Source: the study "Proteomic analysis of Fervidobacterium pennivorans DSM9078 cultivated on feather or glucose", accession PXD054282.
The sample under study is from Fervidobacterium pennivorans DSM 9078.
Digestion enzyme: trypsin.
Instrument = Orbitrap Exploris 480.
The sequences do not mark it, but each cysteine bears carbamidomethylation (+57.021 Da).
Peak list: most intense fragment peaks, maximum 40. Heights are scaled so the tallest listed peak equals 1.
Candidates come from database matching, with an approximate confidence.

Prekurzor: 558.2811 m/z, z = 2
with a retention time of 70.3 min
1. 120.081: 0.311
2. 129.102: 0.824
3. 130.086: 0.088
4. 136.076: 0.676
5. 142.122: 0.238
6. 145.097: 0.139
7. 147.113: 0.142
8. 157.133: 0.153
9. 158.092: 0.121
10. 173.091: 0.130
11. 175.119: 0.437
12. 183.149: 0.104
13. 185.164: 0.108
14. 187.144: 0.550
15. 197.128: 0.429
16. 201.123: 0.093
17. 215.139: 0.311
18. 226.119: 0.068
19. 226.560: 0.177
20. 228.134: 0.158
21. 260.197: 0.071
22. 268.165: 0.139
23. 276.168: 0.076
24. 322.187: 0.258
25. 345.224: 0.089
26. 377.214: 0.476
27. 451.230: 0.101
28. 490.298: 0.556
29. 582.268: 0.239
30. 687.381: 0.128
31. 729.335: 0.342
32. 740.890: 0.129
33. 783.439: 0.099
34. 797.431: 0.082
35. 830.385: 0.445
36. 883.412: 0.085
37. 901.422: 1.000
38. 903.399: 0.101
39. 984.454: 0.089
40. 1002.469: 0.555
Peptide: ITATFMEFR
Confidence in the match: very high, 99%
Other possibilities: -
Formula: C51H78N12O14S
Calculated mass: 1114.5481 Da
Mass error: -0.4 ppm
Backbone bonds with an ion: 8 of 8
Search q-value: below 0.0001
From protein: Metalloendopeptidase-like membrane protein (Ferpe_0361, H9UAF8)
Protein positions: 44-52
Taxon: Fervidobacterium pennivorans
Neutral mass: 1114.548 Da
Peptide ends: one end was not made by the enzyme
Fragment matches:
y1: 175.119
y2: 322.187
y3: 451.230
y4: 582.268
y5: 729.335
y6: 830.385
y7: 901.422
y8: 1002.469
b2: 215.139
y1-NH3: 158.092
y7-H2O: 883.412
y8-H2O: 984.454
b2-H2O: 197.128
b3-H2O: 268.165
a2: 187.144
int. TA-CO: 145.097
int. TA: 173.091
F immonium: 120.081